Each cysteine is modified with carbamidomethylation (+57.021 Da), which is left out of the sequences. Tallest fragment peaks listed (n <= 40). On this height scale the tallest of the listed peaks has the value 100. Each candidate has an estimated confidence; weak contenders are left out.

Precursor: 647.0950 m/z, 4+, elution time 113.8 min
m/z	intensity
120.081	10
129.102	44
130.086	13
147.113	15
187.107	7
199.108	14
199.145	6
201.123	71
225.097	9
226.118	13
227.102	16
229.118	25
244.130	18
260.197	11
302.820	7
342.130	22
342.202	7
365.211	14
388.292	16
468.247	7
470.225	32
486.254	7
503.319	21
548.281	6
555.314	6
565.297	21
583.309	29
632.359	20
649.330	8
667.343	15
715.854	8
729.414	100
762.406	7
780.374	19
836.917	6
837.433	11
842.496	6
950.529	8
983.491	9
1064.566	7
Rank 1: DILSHTIGINHNDELALPEDKLK
How sure: confident, 99%
Runners-up: -
Chemical formula: C113H185N31O38 | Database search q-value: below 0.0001 | Taxon: Proteus mirabilis
Marked peaks:
120.081	10	n/a
129.102	44	y1-H2O
130.086	13	y1-NH3
147.113	15	y1
187.107	7	n/a
199.108	14	int. PE-CO
199.145	6	n/a
201.123	71	a2
225.097	9	int. SH
226.118	13	n/a
227.102	16	int. PE
229.118	25	b2
244.130	18	int. DK
260.197	11	y2
302.820	7	n/a
342.130	22	int. PED
342.202	7	b3
365.211	14	y6(2+)
388.292	16	y3
468.247	7	n/a
470.225	32	int. PEDK
486.254	7	int. EDKL
503.319	21	y4
548.281	6	b5-H2O
555.314	6	n/a
565.297	21	n/a
583.309	29	int. PEDKL
632.359	20	y5
649.330	8	b6-H2O
667.343	15	b6
715.854	8	b13(2+)
729.414	100	y6
762.406	7	b7-H2O
780.374	19	b14(2+)
836.917	6	b15(2+)
837.433	11	n/a
842.496	6	y7
950.529	8	b9
983.491	9	n/a
1064.566	7	b10

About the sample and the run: Species in the dataset: Candida albicans and Proteus mirabilis HI4320. Conditions of this sample: strain: HI4320; medium: KBM cell culture medium; treatment: none (unconditioned medium); time: 5 h. Digestion enzyme: trypsin. Acquired on Q Exactive HF.